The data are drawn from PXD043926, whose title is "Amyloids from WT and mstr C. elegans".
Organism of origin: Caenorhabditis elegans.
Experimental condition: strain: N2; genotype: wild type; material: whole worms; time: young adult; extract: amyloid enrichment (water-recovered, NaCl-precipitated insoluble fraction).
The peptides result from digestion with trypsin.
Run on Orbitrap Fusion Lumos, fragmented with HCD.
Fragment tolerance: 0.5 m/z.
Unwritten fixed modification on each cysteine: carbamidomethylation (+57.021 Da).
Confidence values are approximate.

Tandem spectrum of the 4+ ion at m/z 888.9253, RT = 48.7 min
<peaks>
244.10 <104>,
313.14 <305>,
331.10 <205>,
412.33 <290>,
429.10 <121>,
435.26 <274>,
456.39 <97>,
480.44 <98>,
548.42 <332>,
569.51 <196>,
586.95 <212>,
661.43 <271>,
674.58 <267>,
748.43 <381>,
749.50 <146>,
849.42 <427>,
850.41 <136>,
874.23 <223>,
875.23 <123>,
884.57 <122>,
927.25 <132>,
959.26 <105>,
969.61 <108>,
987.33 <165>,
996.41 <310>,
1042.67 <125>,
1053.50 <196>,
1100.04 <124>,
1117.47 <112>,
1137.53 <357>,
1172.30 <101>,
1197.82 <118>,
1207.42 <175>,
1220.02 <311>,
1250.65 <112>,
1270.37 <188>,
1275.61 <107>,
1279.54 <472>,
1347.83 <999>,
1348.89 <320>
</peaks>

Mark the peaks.
ion	m/z
y3 +MER	435.26
y4 +L	548.42
y5 +L	661.43
y5^2	331.10
y6 +S	748.43
y7 +T	849.42
y8 +F	996.41
y9 +G	1053.50
y21^2	1117.47
y23^2 +GF	1220.02
b4	456.39
b8	874.23
b9 +L	987.33
b11 +QG	1172.30
b11^2	586.95
b18^2	1042.67
b23^2	1207.42
b24^2 +S	1250.65
b25^2 +G	1279.54
a3	313.14
prec-18^4	884.57
y6 isotope	749.50
y7 isotope	850.41
b8 isotope	875.23

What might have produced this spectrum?
- RLADNCSGLQGFFVFHSFGGGTGSGFTSLLMER (99%)